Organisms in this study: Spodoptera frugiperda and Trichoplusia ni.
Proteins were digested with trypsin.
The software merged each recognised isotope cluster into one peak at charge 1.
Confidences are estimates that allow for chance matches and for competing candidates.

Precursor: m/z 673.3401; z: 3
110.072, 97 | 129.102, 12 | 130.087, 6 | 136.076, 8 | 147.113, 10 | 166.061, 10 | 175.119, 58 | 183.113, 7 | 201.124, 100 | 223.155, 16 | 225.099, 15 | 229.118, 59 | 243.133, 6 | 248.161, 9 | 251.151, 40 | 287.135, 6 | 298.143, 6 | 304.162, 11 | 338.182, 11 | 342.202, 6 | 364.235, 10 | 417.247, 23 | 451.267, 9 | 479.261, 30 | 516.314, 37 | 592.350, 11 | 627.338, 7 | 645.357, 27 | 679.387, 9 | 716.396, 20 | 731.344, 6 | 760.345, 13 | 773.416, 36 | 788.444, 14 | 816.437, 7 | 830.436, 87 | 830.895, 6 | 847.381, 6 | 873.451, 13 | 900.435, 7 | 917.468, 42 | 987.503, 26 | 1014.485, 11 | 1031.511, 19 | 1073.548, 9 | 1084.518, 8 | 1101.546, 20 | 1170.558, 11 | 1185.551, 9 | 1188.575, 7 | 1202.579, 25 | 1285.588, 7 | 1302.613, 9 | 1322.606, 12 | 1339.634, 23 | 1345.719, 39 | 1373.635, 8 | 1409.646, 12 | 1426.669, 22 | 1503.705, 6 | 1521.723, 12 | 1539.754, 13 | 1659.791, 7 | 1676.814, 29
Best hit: DLLHLSHGNNSGGAEVLER, probability 0.99
Modifications: none; Elemental formula: C84H136N28O30; Mass error: +0.4 ppm; Backbone bonds with an ion: 17 of 18; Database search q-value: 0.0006; Observed mass: 2016.998 Da
Peak identities: 175.119 y1, 304.162 y2, 417.247 y3, 516.314 y4, 645.357 y5, 716.396 y6, 773.416 y7, 830.436 y8, 917.468 y9, 1031.511 y10, 1202.579 y12, 1339.634 y13, 1426.669 y14, 1539.754 y15, 1676.814 y16, 229.118 b2, 342.202 b3, 479.261 b4, 592.350 b5, 816.437 b7, 873.451 b8, 987.503 b9, 1101.546 b10, 1188.575 b11, 1302.613 b13, 287.135 y2-NH3, 900.435 y9-NH3, 1014.485 y10-NH3, 1185.551 y12-NH3, 1322.606 y13-NH3, 1409.646 y14-NH3, 1659.791 y16-NH3, 1084.518 b10-NH3, 1170.558 b11-H2O, 1285.588 b13-NH3, 201.124 a2, 451.267 a4, 788.444 a7, 1073.548 a10, 223.155 internal LH-CO, 225.099 internal SH, 243.133 internal LE, 251.151 internal LH, 338.182 internal HLS, 364.235 internal LLH, 110.072 imm. H